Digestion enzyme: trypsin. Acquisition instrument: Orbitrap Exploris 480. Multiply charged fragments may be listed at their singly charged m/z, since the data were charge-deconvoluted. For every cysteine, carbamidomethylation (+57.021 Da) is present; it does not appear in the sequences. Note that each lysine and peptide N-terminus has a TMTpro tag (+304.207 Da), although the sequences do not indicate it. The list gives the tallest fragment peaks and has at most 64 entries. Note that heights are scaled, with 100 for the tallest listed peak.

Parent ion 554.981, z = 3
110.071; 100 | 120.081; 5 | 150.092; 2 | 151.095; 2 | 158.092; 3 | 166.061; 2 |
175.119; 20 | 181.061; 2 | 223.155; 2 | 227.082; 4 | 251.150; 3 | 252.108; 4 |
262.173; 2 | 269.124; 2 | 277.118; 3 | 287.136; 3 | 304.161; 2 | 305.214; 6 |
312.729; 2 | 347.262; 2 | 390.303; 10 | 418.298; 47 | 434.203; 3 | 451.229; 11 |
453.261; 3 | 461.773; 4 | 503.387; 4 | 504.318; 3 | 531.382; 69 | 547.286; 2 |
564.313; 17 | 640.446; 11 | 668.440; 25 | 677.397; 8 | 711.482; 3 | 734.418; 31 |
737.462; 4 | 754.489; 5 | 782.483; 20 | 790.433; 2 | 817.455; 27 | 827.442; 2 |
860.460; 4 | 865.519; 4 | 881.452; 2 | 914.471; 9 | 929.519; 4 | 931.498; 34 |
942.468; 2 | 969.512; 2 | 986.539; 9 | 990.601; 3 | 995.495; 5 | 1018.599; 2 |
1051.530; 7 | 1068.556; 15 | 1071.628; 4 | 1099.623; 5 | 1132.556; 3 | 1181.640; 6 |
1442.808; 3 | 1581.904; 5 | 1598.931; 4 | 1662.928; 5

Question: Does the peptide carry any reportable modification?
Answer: Yes, it carries oxidation on M5.

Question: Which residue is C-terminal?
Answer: Arginine, i.e. R.

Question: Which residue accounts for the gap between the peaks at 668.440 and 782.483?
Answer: It works out to 114.043, which fits asparagine (N) (residue mass 114.043).

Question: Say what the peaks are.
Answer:
| m/z | ion |
|---|---|
| 110.071 | imm. H |
| 120.081 | imm. F |
| 158.092 | y1-NH3 |
| 175.119 | y1 |
| 223.155 | internal LH-CO |
| 251.150 | internal LH |
| 252.108 | internal HN |
| 277.118 | internal FE |
| 287.136 | y2-NH3 |
| 304.161 | y2 |
| 305.214 | cleaved tag |
| 390.303 | a1 |
| 418.298 | b1 |
| 434.203 | y3-NH3 |
| 451.229 | y3 |
| 503.387 | a2 |
| 531.382 | b2 |
| 547.286 | y4-NH3 |
| 564.313 | y4 |
| 640.446 | a3 |
| 668.440 | b3 |
| 677.397 | y5 |
| 734.418 | y6 |
| 754.489 | a4 |
| 782.483 | b4 |
| 817.455 | y7-CH4SO |
| 865.519 | b5-CH4SO |
| 881.452 | y7 |
| 929.519 | b5 |
| 931.498 | y8-CH4SO |
| 969.512 | b6-NH3 |
| 986.539 | b6 |
| 995.495 | y8 |
| 1068.556 | y9-CH4SO |
| 1071.628 | a7 |
| 1099.623 | b7 |
| 1132.556 | y9 |
| 1181.640 | y10-CH4SO |
| 1662.928 | prec |

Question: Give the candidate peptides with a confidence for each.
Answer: ILHNM[+15.9949]GLLFER
ID confidence: 0.99

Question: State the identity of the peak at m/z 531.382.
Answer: m/z 531.382: b2, the first 2 residues (IL), charge 1+.

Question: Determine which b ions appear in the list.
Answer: b1, b2, b3, b4, b5, b6 and b7.